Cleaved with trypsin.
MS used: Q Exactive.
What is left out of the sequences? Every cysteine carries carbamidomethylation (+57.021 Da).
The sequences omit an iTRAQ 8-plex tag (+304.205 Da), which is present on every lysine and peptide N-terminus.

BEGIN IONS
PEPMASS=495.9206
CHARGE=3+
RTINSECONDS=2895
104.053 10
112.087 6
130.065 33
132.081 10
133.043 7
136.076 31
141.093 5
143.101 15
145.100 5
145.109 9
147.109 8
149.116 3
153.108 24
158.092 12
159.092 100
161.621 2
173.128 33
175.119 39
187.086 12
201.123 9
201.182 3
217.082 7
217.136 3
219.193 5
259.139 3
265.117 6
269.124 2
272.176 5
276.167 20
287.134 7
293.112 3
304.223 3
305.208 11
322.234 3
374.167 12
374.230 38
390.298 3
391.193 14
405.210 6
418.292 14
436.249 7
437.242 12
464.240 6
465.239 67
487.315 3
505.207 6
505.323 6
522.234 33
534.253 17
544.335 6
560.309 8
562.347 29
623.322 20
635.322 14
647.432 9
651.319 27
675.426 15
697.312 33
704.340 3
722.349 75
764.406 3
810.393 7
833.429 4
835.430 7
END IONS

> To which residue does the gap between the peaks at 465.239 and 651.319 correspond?
Spacing 186.080 -> tryptophan (W), residue mass 186.079.

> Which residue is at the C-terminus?
Arginine, written R.

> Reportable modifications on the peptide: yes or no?
None.

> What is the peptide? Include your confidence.
CWISIMSER
Confidence: 99%

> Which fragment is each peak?
175.119 (y1 +R) | 391.193 (y3 +SE) | 522.234 (y4 +M) | 635.322 (y5 +I) | 722.349 (y6 +S) | 835.430 (y7 +I) | 465.239 (b1 +C) | 651.319 (b2 +W) | 764.406 (b3 +I) | 158.092 (y1-NH3) | 287.134 (y2-NH3) | 374.167 (y3-NH3) | 505.207 (y4-NH3) | 704.340 (y6-H2O) | 833.429 (b4-H2O) | 623.322 (a2) | 173.128 (int. IS-CO) | 201.123 (int. IS) | 217.082 (int. SE) | 104.053 (immonium M) | 112.087 (immonium R-NH3) | 133.043 (immonium C(cam)) | 159.092 (immonium W)
Probable co-eluting peptide: ISGLIYEETR (3+), giving 276.167 (y2) | 405.210 (y3) | 534.253 (y4) | 562.347 (b3) | 697.312 (y5) | 810.393 (y6)